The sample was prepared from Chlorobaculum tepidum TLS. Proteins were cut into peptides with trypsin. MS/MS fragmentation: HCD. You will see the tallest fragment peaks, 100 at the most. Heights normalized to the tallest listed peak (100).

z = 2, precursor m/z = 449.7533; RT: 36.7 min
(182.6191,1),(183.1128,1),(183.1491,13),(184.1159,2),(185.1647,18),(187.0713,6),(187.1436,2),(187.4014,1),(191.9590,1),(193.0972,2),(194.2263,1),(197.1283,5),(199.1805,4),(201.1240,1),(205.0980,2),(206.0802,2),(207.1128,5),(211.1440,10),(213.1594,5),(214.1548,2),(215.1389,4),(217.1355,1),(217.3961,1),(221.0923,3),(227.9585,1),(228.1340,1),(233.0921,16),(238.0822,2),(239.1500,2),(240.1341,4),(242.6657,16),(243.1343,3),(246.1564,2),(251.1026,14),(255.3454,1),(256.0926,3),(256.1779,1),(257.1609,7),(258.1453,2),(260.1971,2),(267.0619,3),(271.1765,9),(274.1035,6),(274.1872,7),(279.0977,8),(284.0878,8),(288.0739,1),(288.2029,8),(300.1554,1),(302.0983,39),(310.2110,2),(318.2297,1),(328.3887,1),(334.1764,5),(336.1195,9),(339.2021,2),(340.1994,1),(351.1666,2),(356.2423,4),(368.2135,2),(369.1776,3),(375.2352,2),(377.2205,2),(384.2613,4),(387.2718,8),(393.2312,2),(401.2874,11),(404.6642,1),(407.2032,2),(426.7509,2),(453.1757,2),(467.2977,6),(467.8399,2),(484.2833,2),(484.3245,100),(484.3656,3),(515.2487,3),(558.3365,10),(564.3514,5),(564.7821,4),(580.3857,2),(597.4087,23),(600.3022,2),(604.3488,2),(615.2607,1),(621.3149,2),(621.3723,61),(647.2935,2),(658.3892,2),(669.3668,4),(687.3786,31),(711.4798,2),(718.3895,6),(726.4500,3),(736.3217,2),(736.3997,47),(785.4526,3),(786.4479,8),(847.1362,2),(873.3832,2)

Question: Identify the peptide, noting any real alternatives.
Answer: {"DGELPIVR": "firm, 99%"}

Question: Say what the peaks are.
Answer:
- 242.6657: y_4^2
- 256.1779: y_2-H2O
- 257.1609: y_2-NH3
- 274.1035: a_3
- 274.1872: y_2
- 284.0878: b_3-H2O
- 300.1554: int GEL
- 302.0983: b_3
- 310.2110: int PIV
- 387.2718: y_3
- 467.2977: y_4-NH3
- 484.3245: y_4
- 580.3857: y_5-NH3
- 597.4087: y_5
- 726.4500: y_6
Further peaks fit a co-eluting peptide: YDGYLLR/2 at m/z 450.23, with b_2 279.0977, y_2 288.2029, b_3 336.1195, y_3 401.2874, y_4 564.3514, y_5 621.3723, y_6 736.3997